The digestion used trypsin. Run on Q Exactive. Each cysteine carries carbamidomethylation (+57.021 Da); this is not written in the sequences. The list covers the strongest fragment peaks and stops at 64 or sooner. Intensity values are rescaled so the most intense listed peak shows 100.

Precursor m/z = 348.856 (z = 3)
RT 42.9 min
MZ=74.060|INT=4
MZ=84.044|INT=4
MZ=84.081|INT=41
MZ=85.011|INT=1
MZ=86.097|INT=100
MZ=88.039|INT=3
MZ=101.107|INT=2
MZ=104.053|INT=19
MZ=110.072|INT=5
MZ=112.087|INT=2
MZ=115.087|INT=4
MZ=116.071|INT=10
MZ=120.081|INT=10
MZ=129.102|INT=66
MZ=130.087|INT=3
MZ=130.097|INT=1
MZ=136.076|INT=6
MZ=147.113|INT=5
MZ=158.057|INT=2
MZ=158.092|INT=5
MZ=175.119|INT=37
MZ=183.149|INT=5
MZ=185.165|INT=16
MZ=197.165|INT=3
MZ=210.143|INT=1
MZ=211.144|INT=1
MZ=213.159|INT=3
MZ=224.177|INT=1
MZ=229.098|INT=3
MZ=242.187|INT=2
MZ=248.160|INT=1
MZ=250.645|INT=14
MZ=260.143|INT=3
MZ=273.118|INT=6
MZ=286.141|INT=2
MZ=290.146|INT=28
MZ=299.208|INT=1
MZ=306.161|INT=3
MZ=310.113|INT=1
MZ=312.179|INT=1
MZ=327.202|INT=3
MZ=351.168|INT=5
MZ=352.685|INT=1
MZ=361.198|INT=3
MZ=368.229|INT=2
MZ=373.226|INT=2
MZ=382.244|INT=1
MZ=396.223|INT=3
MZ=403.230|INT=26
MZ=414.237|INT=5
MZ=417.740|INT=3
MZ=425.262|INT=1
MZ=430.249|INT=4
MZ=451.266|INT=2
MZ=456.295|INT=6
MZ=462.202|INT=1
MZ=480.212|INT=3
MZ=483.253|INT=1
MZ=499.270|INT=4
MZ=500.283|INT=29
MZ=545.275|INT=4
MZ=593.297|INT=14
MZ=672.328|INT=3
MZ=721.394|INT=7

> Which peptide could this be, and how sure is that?
MKIGDPLDR
ID confidence: 0.98
Other contenders: none close

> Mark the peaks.
  84.081 immonium K-NH3
  86.097 immonium L/I
  88.039 immonium D
  101.107 immonium K
  104.053 immonium M
  112.087 immonium R-NH3
  158.092 y1-NH3
  175.119 y1
  183.149 int(PL-CO)
  211.144 int(PL)
  242.187 int(KI)
  250.645 y4++
  260.143 b2
  273.118 y2-NH3
  286.141 int(IGD)
  290.146 y2
  299.208 int(KIG)
  373.226 b3
  403.230 y3
  414.237 int(KIGD)
  430.249 b4
  483.253 y4-NH3
  500.283 y4
  545.275 b5
  672.328 y6

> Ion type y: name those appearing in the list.
y1, y2, y3, y4 and y6.